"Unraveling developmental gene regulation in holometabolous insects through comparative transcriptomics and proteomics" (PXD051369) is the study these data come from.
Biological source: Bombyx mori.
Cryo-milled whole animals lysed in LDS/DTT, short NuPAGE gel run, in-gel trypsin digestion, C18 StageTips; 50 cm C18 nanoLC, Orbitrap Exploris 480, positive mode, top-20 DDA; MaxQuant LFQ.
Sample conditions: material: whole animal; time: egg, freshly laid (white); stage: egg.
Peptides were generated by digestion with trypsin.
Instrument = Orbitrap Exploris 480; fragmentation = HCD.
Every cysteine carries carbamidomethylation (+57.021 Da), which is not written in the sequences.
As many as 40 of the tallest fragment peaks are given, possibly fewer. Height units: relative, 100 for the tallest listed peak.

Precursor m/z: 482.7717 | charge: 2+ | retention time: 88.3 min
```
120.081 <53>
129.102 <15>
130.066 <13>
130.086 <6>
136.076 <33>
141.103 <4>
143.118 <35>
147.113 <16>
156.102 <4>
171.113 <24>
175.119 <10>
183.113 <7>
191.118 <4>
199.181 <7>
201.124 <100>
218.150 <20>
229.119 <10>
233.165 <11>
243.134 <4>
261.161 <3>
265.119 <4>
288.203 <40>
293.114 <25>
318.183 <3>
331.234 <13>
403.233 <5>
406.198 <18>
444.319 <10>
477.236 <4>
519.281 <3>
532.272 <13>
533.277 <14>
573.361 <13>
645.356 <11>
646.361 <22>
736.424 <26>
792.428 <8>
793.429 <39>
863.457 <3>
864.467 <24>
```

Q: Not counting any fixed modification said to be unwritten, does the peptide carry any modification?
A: Modifications to report: none.

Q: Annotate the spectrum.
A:
- y1 +K, 147.113
- y2 +A, 218.150
- y3 +I, 331.234
- y4 +I, 444.319
- y5 +E, 573.361
- y6 +Y, 736.424
- b2 +DL, 229.119
- y1-H2O, 129.102
- y1-NH3, 130.086
- a2, 201.124
- internal-LYE, 406.198
- internal-LYEI, 519.281
- immonium Y, 136.076

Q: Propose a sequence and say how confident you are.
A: DLYEIIAK [99%]
Likely interfering peptide: VAFLEDLR, 2+, precursor 481.77. Ions: b2 171.113, y1 175.119, y2 288.203, b3 318.183, y3 403.233, y4 532.272, y5 645.356, y6 792.428, y7 863.457